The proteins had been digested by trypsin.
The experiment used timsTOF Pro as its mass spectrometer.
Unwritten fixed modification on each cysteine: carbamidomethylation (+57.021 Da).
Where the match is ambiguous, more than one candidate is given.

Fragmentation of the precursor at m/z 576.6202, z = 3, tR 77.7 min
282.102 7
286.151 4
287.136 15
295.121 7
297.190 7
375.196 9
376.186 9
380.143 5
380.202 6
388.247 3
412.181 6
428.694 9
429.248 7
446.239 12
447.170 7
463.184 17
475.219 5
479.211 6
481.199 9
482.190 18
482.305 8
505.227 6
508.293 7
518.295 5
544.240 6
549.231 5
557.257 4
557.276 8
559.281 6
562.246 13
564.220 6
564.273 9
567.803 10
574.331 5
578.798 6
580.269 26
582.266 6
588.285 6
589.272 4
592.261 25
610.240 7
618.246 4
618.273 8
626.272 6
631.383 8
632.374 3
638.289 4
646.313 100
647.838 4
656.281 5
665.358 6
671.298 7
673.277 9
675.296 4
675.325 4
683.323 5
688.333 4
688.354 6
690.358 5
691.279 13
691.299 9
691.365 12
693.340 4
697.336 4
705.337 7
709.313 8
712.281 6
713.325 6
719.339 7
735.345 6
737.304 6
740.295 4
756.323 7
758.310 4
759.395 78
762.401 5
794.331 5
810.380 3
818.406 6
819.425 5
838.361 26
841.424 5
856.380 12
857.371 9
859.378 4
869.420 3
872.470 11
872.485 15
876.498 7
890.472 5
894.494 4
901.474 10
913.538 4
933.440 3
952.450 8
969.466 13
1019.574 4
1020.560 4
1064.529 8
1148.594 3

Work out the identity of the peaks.
375.20 [y3 +AER], 446.24 [y4 +A], 646.31 [y6 +AE], 759.40 [y7 +L], 380.20 [y7^2], 872.49 [y8 +L], 1148.59 [y10 +EF], 481.20 [b4], 580.27 [b5 +V], 709.31 [b6 +E], 856.38 [b7 +F], 969.47 [b8 +L], 286.15 [y2-H2O], 287.14 [y2-NH3], 557.28 [y5-H2O], 463.18 [b4-H2O], 562.25 [b5-H2O], 691.30 [b6-H2O], 838.36 [b7-H2O], 1064.53 [b9-H2O], 376.19 [int VEF]

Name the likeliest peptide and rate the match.
TYSEVEFLLAEAAER (99%)